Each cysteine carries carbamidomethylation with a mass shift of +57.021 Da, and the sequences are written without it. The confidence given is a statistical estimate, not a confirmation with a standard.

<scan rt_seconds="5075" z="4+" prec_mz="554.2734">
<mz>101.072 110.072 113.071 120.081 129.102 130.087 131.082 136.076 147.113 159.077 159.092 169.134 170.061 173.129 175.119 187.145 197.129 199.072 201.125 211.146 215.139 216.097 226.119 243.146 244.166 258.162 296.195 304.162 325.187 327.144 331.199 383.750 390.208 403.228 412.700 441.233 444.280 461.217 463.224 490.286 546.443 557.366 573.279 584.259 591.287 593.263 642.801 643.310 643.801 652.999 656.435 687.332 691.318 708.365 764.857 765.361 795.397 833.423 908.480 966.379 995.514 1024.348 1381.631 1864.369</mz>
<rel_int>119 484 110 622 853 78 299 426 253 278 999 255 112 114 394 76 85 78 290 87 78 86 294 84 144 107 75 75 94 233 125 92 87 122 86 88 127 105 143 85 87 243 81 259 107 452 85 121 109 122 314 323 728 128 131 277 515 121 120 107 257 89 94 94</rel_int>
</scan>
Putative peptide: GTWVNKFPVEMTHNHNFR (confidence 99%)
Chemical formula: C100H144N30O26S; Theoretical neutral mass: 2213.0589 Da; Mass error: +2.5 ppm; Matched intensity: 48%; Backbone bonds with an ion: 10 of 17; Precursor neutral mass: 2213.064 Da
Ions assigned: 159.092 imm. W, 691.318 y11++, 120.081 imm. F, 110.072 imm. H, 593.263 y9++, 175.119 y1, 687.332 y5, 131.082 a2, 159.077 b2, 584.259 y9-H2O++, 169.134 internal PV-CO, 327.144 b3-H2O, 463.224 y7++, 764.857 y12++, 833.423 b7, 461.217 y11+++, 1381.631 y11, 412.700 y6++, 197.129 internal PV, 642.801 y10++, 243.146 internal NK, 573.279 y4
Apparently also in the isolation window: TGGKYLATSQVLLSPK, charge 3, m/z 554.99; its peaks: 147.113 y1, 216.097 b3, 244.166 y2, 331.199 y3, 444.280 y4, 557.366 y5, 656.435 y6

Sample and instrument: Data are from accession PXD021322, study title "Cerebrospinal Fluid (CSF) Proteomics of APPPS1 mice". Material from Mus musculus was analysed. Digest: trypsin. Acquisition details: instrument Q Exactive, fragmentation HCD.